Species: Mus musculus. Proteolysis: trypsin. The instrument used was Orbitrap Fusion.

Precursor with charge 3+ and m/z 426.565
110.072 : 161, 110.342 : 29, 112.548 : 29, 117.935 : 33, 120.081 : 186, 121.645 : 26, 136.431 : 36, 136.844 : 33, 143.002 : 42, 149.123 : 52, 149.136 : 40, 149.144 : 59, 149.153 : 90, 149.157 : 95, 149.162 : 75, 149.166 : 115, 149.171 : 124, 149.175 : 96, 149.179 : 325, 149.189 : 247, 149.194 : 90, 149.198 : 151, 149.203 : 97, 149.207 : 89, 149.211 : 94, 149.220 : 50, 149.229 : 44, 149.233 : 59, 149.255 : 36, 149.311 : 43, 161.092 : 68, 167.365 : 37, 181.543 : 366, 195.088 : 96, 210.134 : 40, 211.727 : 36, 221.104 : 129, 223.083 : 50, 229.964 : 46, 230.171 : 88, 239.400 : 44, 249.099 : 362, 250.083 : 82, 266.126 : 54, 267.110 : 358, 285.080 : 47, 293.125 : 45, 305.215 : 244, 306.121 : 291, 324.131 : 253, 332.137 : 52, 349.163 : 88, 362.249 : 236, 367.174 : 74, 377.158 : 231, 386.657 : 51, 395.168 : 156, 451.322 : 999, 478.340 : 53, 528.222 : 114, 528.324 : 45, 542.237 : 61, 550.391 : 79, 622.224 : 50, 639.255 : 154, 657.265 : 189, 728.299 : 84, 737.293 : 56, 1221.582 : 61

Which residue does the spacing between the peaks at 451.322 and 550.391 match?
Peak-to-peak difference 99.069; matches valine (V), residue mass 99.068.

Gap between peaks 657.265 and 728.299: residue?
The residue mass of alanine (A) is 71.037, which matches the gap of 71.034.

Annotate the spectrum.
| m/z | ion |
|---|---|
| 110.072 | imm H |
| 120.081 | imm F |
| 195.088 | internal HG |
| 249.099 | b2-H2O |
| 266.126 | internal HGA |
| 267.110 | b2 |
| 305.215 | tag ion |
| 306.121 | b3-H2O |
| 324.131 | b3 |
| 367.174 | a4 |
| 377.158 | b4-H2O |
| 395.168 | b4 |
| 451.322 | y1 |
| 542.237 | b5 |
| 550.391 | y2 |
| 639.255 | b6-H2O |
| 657.265 | b6 |
| 728.299 | b7 |

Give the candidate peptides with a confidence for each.
EHGAFDAVK(+304.21)
Match probability: 99%

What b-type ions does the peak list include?
b2, b3, b4, b5, b6 and b7.

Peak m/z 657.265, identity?
Peak m/z 657.265 -> b6: the first 6 residues (EHGAFD), charge 1+.

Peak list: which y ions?
y1 and y2.